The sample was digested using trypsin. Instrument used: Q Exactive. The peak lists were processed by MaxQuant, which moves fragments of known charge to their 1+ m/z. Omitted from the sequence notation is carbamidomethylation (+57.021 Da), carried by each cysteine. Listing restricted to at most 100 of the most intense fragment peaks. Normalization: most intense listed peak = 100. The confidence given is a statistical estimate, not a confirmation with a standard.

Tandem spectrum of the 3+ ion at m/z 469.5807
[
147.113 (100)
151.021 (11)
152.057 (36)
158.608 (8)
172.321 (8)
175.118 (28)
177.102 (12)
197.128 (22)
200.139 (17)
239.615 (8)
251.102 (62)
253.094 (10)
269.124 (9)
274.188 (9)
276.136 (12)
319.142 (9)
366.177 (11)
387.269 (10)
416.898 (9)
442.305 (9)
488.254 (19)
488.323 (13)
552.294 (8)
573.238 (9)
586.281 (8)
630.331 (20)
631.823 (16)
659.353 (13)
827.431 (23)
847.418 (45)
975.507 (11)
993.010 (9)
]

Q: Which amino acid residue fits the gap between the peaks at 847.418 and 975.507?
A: Subtraction gives 128.089, which matches the residue mass of lysine (K) (128.095).

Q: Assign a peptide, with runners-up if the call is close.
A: FGNIKDDETIVR
Certainty: 0.99

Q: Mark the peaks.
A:
847.418 → y7
175.118 → y1
630.331 → y11^2+
488.254 → y8^2+
488.323 → y4
177.102 → a2
975.507 → y8
387.269 → y3
274.188 → y2
319.142 → b3

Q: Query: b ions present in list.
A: b3.

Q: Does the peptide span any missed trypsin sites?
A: Cleavage did not occur after K5; the total is 1.

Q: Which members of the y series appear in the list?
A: y1, y2, y3, y4, y7, y8 and y11.